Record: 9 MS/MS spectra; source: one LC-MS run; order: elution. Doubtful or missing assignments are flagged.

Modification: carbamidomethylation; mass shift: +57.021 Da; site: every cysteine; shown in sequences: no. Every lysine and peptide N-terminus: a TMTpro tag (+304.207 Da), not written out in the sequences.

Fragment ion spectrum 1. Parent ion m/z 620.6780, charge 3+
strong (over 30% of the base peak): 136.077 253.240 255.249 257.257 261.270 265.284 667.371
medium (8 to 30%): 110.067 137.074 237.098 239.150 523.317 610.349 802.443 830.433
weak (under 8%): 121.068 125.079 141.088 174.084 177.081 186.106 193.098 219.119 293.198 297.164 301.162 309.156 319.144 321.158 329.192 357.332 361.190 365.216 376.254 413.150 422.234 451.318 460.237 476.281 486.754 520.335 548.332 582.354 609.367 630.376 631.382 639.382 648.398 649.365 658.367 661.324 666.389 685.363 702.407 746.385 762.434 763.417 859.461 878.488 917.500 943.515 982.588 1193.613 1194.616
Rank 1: AFSGYLGPDQS(-h2o)K
ID confidence: fairly high
Chemical formula: C73[13C]14H132N16[15N]4O24; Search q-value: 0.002; Order taken from the database: G7-P8
Peak assignments:
Imm-Y	136.077
b4	667.371
b5	830.433
a5	802.443
b3	610.349
b2	523.317
b4-18	649.365
y4	763.417
b1	376.254
y6	917.500
y1	451.318
y3	648.398
b9-18	1194.616
a3	582.354
y2	520.335
b6	943.515

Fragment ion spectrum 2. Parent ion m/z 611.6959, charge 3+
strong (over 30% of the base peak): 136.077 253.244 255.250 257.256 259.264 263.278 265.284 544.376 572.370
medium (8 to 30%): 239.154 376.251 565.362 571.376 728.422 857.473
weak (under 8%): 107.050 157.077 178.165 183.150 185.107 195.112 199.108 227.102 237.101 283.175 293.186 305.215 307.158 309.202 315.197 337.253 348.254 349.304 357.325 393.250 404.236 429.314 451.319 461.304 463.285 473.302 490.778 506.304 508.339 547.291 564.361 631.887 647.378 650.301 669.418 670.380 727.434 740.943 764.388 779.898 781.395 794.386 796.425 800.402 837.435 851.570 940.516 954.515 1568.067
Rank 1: APVPPLPEYGGK
ID confidence: high
Chemical formula: C74[13C]14H139N15[15N]4O22; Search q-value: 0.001; Termini: one end was not made by the enzyme; Order taken from the database: P5-L6
Peak assignments:
b3	572.370
a3	544.376
Imm-Y	136.077
b1	376.251
y3	565.362
y4	728.422
y5	857.473
y2	508.339
y6	954.515
cleaved tag	305.215
b2	473.302
a1	348.254
y1	451.319
b4	669.418

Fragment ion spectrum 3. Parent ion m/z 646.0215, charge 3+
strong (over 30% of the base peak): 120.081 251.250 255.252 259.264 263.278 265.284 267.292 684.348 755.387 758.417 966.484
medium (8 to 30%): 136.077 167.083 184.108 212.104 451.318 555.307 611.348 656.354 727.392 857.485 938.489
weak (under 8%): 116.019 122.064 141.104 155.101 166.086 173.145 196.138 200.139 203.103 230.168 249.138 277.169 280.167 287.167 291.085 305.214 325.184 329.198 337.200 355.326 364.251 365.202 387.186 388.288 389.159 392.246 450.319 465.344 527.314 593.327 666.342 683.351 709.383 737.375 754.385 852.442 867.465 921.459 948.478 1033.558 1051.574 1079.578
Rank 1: SYEAPNIVFCK
ID confidence: high
Chemical formula: C76[13C]14H140N16[15N]4O24S; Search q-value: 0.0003; Termini: one end was not made by the enzyme; Order taken from the database: none
Peak assignments:
b4	755.387
b3	684.348
b6	966.484
y3	758.417
Imm-F	120.081
y2	611.348
Imm-Y	136.077
b2	555.307
a4	727.392
y1	451.318
a6	938.489
y4	857.485
a3	656.354
b1	392.246
b7	1079.578
a2	527.314
b4-18	737.375
cleaved tag	305.214
PNI internal	325.184
b5	852.442
b3-18	666.342
b6-18	948.478
a7	1051.574
a1	364.251

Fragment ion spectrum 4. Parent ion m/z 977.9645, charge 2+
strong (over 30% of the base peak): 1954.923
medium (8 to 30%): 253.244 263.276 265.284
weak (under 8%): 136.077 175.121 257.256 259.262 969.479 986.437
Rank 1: ISWYDNEFGYSNR
ID confidence: low
Peak assignments:
precursor	1954.923
Imm-Y	136.077
y1	175.121
y8	986.437

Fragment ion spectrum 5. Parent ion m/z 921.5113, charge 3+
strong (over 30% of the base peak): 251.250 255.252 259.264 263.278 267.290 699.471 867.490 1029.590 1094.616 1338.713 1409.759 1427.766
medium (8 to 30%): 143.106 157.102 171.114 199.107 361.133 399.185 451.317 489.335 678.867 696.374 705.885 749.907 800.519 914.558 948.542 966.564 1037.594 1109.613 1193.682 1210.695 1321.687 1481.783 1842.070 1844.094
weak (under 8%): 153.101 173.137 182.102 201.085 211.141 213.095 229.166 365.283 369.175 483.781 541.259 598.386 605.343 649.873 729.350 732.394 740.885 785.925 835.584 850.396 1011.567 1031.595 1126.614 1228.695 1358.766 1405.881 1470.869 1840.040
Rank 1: LAPITNDPTEAAAVGAVEAS(-h2o)FK
ID confidence: low
Also possible: LAPITNDPTEAAAVGAVE(-h2o)ASFK (very low)
Positional isomers that this scan does not fully resolve.
Peak assignments (first sequence):
b7	1029.590
y8	1094.616
y5	867.490
b10-18	1338.713
b11	1427.766
b4	699.471
b11-18	1409.759
y6-18	948.542
AV internal	171.114
b2	489.335
b6	914.558
y9	1193.682
b12-17	1481.783
y7	1037.594
y1	451.317
PTEA internal	399.185
b5	800.519
PT internal	199.107
y6	966.564
b8-17	1109.613
y2	598.386
EA internal	201.085
VEAS(-h2o) internal	369.175
y6^2+	483.781
PITND internal	541.259

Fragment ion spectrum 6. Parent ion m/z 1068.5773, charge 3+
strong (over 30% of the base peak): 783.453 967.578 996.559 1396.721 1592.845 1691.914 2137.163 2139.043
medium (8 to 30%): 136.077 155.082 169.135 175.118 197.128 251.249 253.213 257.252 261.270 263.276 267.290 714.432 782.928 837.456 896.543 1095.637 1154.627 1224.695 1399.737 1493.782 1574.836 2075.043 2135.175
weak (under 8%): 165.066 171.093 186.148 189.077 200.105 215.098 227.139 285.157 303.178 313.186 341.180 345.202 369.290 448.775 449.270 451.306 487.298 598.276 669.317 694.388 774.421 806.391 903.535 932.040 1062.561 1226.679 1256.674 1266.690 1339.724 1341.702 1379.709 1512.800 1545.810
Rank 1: TITYLAQEDGPVVIGSTSAPGQGGILAQR
ID confidence: high
Chemical formula: C134[13C]7H232N36[15N]2O46; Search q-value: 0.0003; Protein's organism: Cricetulus griseus; Termini: one end was not made by the enzyme; Order taken from the database: T1-Y4, G15-T17, P20-Q22, G23-I25, L26-A27
Peak assignments:
y10	996.559
b12	1592.845
b13	1691.914
b18	2137.163
b10	1396.721
b6	967.578
b4	783.453
PV-28 internal	169.135
b7	1095.637
Imm-Y	136.077
b8	1224.695
b5	896.543
y1	175.118
y15	1399.737
b11	1493.782
b12-18	1574.836
GP internal	155.082
y12	1154.627
y7	714.432
PV internal	197.128
AQ internal	200.105
y16	1512.800
precursor-18^3+	1062.561
y4	487.298
b9	1339.724
b10-17	1379.709
LAQ internal	313.186
y2	303.178

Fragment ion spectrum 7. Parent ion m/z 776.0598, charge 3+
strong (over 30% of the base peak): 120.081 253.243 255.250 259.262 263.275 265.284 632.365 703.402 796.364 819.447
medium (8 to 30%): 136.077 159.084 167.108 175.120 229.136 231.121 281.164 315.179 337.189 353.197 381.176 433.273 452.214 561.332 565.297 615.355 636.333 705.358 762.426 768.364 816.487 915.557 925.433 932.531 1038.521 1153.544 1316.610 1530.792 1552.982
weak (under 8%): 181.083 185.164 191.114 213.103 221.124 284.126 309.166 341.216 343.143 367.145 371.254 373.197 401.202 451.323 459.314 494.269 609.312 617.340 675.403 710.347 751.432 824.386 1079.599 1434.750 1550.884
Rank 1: MEACPPADAFIGFGGNVIR
ID confidence: high
Chemical formula: C97[13C]7H161N25[15N]2O29S2; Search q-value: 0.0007; Termini: one end was not made by the enzyme; Order taken from the database: M1-E2, P5-A9, G14-I18
Peak assignments:
b4	796.364
Imm-F	120.081
y8	819.447
b3	636.333
y9	932.531
y1	175.120
b2	565.297
PPAD internal	381.176
y15	1530.792
y6	615.355
y7	762.426
PPADA internal	452.214
y10	1079.599
PAD internal	284.126

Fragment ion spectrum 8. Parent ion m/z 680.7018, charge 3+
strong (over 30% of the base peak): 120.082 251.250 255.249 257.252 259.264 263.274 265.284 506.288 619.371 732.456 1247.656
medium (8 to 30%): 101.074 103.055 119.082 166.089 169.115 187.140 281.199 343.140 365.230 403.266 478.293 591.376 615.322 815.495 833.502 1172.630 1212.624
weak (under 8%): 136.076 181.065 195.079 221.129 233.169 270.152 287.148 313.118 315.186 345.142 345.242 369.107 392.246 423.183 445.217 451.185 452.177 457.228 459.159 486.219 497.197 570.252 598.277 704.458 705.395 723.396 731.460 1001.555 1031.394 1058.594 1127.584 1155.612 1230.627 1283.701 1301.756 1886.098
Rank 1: SNLLTQDNGVLTFSNL
ID confidence: medium
Peak assignments:
Imm-F	120.082
b3	619.371
b2	506.288
b4	732.456
b9	1247.656
a3	591.376
b5-18	815.495
b5	833.502
a2	478.293
b8-18	1172.630
b1	392.246
a4	704.458
b9-17	1230.627
TQD internal	345.142

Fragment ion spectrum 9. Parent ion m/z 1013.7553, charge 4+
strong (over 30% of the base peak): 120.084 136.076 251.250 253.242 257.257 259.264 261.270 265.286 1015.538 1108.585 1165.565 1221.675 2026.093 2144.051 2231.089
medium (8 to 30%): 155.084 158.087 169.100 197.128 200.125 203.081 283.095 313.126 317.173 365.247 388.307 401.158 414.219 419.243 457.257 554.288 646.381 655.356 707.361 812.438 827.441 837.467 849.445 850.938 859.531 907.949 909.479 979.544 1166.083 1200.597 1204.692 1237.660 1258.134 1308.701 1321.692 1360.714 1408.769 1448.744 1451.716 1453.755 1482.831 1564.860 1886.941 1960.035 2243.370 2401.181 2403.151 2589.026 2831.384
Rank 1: VVYGGGAAEISCALAVSQEADKCPTLEQ(-nh3)YAM(ox)R
ID confidence: very low
Also possible: VVYGGGAAEISCALAVSQ(-nh3)EADKCPTLEQYAM(ox)R (very low)
Positional isomers that this scan does not fully resolve.
Peak assignments (first sequence):
b9	1108.585
b10	1221.675
Imm-Y	136.076
b11	1308.701
b8	979.544
y22	2831.384
y18^2+	1200.597
b6	837.467
y12^2+	907.949

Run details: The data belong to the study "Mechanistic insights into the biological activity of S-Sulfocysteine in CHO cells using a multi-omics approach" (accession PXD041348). This sample is of Cricetulus griseus origin. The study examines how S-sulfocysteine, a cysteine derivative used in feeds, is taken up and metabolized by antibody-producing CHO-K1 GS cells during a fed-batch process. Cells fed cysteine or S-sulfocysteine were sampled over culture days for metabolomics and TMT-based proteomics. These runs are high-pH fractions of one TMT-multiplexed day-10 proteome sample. Sample conditions: run type: fraction series; strain: CHO-K1 GS; material: cells; extract: tryptic peptides, high pH reversed-phase fraction; fraction: fraction 3. Digest: trypsin. Instrument used: timsTOF Pro.